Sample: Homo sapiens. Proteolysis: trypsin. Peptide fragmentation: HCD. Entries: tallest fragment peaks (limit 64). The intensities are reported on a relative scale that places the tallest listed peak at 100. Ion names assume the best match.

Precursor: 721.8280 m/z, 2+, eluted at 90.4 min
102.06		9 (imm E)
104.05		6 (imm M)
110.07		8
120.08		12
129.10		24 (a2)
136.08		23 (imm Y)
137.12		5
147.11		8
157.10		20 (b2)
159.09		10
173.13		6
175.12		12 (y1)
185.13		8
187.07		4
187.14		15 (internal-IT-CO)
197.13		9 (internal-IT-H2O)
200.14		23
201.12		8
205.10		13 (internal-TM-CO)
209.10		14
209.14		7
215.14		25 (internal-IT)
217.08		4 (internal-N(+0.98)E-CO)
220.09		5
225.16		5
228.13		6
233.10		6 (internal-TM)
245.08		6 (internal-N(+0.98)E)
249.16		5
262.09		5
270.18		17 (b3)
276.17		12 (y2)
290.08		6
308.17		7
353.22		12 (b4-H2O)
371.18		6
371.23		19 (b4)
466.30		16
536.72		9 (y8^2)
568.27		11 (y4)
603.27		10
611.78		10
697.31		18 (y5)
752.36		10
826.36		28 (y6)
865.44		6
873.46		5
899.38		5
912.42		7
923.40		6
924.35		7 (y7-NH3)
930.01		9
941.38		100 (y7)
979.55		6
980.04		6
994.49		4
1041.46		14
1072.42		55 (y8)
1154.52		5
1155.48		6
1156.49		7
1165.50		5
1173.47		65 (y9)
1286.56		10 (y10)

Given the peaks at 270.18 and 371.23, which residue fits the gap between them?
Observed difference: 101.05. Matching residue: threonine (T). Residue mass: 101.05.

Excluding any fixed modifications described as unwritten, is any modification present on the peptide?
Yes, the peptide has deamidation on N6.

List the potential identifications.
1) GVITMN(+0.98)EEYETR [0.99]